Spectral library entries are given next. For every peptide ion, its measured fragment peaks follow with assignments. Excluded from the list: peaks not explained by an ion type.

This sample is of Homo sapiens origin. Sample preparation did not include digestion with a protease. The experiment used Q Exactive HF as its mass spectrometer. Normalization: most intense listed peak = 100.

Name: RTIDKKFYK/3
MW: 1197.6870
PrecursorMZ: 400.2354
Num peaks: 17
84.081 100 imm(K-NH3)
86.097 20 imm(L/I)
88.040 3 imm(D)
112.087 4 imm(R-NH3)
120.081 9 imm(F)
129.102 85 y1-H2O
130.086 19 y1-NH3
136.076 12 imm(Y)
147.113 15 y1
258.156 2 b2
310.176 7 y2
343.246 4 a3
371.240 5 b3
457.244 9 y3
486.266 43 b4
585.337 5 y4
614.358 5 b5
Certainty: almost certain, 99%

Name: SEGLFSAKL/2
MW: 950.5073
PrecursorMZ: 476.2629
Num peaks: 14
84.045 4 imm(E-H2O)
84.082 6 imm(K-NH3)
86.097 100 imm(L/I)
120.081 31 imm(F)
132.102 12 y1
189.088 22 a2
201.124 5 y4-NH3++
217.082 14 b2
260.197 5 y2
274.104 10 b3
331.235 3 y3
418.267 6 y4
565.337 11 y5
735.441 13 y7
Certainty: almost certain, 99%

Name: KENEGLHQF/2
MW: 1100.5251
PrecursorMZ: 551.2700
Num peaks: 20
84.045 21 imm(E-H2O)
84.082 55 imm(K-NH3)
86.097 21 imm(L/I)
101.072 20 imm(Q)
102.056 13 imm(E)
110.072 22 imm(H)
120.081 13 imm(F)
166.087 10 y1
240.135 10 b2-H2O
276.135 28 y2-H2O
277.119 31 y2-NH3
294.146 17 y2
431.204 22 y3
460.218 11 b8-NH3++
468.732 32 b8++
542.757 30 p-NH3++
671.335 16 b6
808.401 100 b7
844.400 17 y7
973.442 25 y8
Certainty: almost certain, 99%